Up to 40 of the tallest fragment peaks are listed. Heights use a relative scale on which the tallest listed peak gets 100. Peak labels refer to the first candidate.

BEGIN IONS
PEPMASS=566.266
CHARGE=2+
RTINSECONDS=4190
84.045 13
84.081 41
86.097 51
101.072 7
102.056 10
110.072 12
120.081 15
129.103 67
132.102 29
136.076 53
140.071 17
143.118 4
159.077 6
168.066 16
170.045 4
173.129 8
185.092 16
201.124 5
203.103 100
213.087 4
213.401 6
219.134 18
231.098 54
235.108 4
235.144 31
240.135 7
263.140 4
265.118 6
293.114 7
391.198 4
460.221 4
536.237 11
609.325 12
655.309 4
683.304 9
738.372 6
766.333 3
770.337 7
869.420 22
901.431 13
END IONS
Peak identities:
mz,ion
132.102,y1
219.134,y2
609.325,y5
738.372,y6
901.431,y7
231.098,b2
766.333,b6
201.124,y2-H2O
213.087,b2-H2O
203.103,a2
235.108,internal-FS
265.118,internal-EY-CO
293.114,internal-EY
391.198,internal-KDF
536.237,internal-YEKD
84.045,imm(E-H2O)
84.081,imm(K-NH3)
86.097,imm(L/I)
102.056,imm(E)
120.081,imm(F)
136.076,imm(Y)
Proposed peptide: TEYEKDFSL
Probability correct: 99%
Also possible: none
PTMs: none; Elemental formula: C51H74N10O19; Monoisotopic mass: 1130.5132 Da; Protein match: Zinc finger protein 484 (ZNF484, Q5JVG2); Residues: 306-314; Neutral mass: 1130.517 Da; Residues the ladder does not order: T1-E2, K5-D6

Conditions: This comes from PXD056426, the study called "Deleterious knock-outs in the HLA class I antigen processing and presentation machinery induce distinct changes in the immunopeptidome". Sample from Homo sapiens. The sample: strain: HAP1; material: cultured cells; extract: HLA class I immunopeptides (W6/32 immunoprecipitation). No digest: the peptides were measured without adding a protease. Fragment spectra were generated by HCD and measured on Q Exactive HF.